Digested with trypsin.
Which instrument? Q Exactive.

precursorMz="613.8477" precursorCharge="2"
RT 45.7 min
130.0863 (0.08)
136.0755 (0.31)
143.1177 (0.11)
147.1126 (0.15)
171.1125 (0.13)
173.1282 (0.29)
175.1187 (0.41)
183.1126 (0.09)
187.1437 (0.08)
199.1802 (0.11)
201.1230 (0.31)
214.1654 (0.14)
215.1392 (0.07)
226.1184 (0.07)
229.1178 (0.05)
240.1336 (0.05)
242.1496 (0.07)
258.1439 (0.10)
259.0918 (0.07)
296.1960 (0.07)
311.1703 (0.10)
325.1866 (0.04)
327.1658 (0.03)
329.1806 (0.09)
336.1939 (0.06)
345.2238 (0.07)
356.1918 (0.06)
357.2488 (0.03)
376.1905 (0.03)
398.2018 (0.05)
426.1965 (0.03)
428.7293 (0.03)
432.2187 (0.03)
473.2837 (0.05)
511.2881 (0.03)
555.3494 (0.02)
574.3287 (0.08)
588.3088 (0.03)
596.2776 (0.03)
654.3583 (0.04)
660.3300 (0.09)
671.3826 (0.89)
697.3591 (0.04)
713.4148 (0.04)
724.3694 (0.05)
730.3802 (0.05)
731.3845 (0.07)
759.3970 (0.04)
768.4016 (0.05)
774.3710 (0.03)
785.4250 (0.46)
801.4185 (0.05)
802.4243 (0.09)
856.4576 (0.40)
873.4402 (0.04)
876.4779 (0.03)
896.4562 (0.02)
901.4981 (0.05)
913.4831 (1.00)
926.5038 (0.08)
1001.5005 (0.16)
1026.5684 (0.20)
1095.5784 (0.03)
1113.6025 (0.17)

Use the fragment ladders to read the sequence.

Precursor: m/z 613.8477; charge: 2+; neutral mass: 1225.681 Da.

y series, read from the C-terminus, beginning at water plus a proton (19.018):
y1 175.1187: +156.1009 = R
y3 345.2238: +170.1051 = maybe A + V, or G + L/I; order not shown
y4 473.2837: +128.0599 = Q
y5 574.3287: +101.0450 = T
y6 671.3826: +97.0539 = P
y7 785.4250: +114.0424 = N
y8 856.4576: +71.0326 = A
y9 913.4831: +57.0255 = G
y10 1026.5684: +113.0853 = L/I
y11 1113.6025: +87.0341 = S
The gap from the last y ion to the whole peptide (MH+) is 113.09, which corresponds to L/I

So far the sequence reads LSLGANPTQ<gap 170.1051>R, with masses in place of the unread parts. Leu and Ile weigh the same, so both are written L.

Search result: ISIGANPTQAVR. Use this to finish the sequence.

The gap of 170.1051 is AV, calculated 170.106.
Calculated mass 1225.678 Da; observed 1225.681 Da.

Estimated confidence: secure
Fragment ions: 143.1177 int IG-28; 171.1125 int IG; 173.1282 a2; 175.1187 y1; 183.1126 b2-18; 201.1230 b2; 240.1336 int SIG-18; 242.1496 int IGA; 258.1439 int SIG; 296.1960 b3-18; 327.1658 int PTQ; 329.1806 int SIGA; 336.1939 y6^2; 345.2238 y3; 356.1918 int IGAN; 398.2018 int PTQA; 473.2837 y4; 574.3287 y5; 654.3583 y6-17; 671.3826 y6; 768.4016 y7-17; 785.4250 y7; 856.4576 y8; 896.4562 y9-17; 913.4831 y9; 1026.5684 y10; 1095.5784 y11-18; 1113.6025 y11